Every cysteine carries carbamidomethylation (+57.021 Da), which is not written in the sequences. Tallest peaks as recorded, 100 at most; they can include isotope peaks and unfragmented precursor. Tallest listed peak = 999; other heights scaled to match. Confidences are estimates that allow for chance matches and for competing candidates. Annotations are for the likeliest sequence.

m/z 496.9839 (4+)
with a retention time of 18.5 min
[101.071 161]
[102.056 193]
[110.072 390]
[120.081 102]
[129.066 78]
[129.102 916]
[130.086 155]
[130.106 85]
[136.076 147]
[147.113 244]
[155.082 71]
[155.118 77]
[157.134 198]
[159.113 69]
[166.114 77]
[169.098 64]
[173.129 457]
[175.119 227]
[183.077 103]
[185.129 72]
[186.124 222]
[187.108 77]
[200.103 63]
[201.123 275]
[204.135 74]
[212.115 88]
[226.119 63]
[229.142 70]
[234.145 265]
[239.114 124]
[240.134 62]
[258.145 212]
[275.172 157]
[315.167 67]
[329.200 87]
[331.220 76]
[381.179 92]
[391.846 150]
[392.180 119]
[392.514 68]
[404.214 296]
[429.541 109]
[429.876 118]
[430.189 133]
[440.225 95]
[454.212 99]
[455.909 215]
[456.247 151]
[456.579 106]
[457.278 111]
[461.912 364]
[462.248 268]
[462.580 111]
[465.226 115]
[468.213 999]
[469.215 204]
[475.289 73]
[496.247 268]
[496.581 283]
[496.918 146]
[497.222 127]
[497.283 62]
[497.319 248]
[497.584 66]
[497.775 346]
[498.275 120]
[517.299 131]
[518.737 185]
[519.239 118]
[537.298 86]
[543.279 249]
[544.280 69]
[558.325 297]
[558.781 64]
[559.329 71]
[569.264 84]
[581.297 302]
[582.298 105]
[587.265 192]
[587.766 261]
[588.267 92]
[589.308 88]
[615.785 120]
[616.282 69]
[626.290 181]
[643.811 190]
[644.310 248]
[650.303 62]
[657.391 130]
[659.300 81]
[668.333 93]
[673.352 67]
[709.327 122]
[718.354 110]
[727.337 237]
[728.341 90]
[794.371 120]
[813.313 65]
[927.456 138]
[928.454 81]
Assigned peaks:
101.07	Imm-Q
102.06	Imm-E
129.10	y(1)-H2O
130.09	y(1)-NH3
130.11	y(1)-H2O 13C
147.11	y(1)
169.10	b(2)-NH3
186.12	b(2)
234.15	y(2)
315.17	b(3)
381.18	y(3)
404.21	y(4)-CH4SO
430.19	b(4)
468.21	y(4)
469.22	y(4) 13C
517.30	y(5)-CH4SO
543.28	b(5)
544.28	b(5) 13C
581.30	y(5)
582.30	y(5) 13C
615.79	b(11)++
616.28	b(11)++ 13C
659.30	b(12)++
668.33	y(6)
Best match: GKEDISQNKDDSSLSM(+15.99)SK
Est. probability: 0.99
Alternative assignments: n/a
Precursor mass error: +0.5 ppm
Matched intensity: 33%
Cleavages seen: 11 of 17
Organism: Mus musculus

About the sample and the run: The biological material was derived from Mus musculus. Sample conditions: strain: T. gondii ME49 expressing GFP and luciferase; material: bone marrow-derived dendritic cells; treatment: Toxoplasma gondii infection; time: 2 h post-infection. The digesting enzyme was trypsin. The fragmentation method was HCD, and the measurements were made on Q Exactive HF.